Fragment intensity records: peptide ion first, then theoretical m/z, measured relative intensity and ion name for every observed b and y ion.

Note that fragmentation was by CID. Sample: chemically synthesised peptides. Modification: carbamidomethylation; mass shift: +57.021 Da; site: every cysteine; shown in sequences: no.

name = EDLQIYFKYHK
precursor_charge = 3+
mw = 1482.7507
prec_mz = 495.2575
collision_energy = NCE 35
Peak m/z  norm. int.  annotation
722.398  4  y5
669.330  8  b10^2
620.348  36  y9^2
563.806  80  y8^2
499.777  100  y7^2
443.235  92  y6^2
361.703  20  y5^2
288.169  4  y4^2

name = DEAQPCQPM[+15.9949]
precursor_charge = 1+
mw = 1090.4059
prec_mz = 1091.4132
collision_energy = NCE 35
Peak m/z  norm. int.  annotation
926.367  4  b8
847.344  8  y7
829.315  87  b7
776.307  8  y6
701.256  3  b6
648.248  100  y5
551.195  1  y4
391.165  2  y3

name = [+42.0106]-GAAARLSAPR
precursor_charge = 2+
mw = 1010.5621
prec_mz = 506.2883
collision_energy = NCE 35
Peak m/z  norm. int.  annotation
837.458  22  b9
770.463  1  y7
740.405  100  b8
699.426  1  y6
669.368  20  b7
582.336  8  b6
543.325  67  y5
469.252  24  b5
456.772  5  y9^2
430.241  49  y4
421.254  7  y8^2
385.735  5  y7^2
350.217  3  y6^2
343.209  20  y3
313.151  17  b4
272.172  21  y2
242.114  38  b3
175.119  17  y1
171.076  21  b2

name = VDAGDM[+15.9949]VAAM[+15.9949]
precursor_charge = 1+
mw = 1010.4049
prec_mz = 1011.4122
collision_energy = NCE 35
Peak m/z  norm. int.  annotation
912.344  1  y9
846.366  100  b9
797.317  28  y8
775.329  65  b8
726.280  6  y7
704.292  56  b7
669.258  3  y6
605.224  16  b6
554.231  13  y5
407.196  2  y4
308.127  2  y3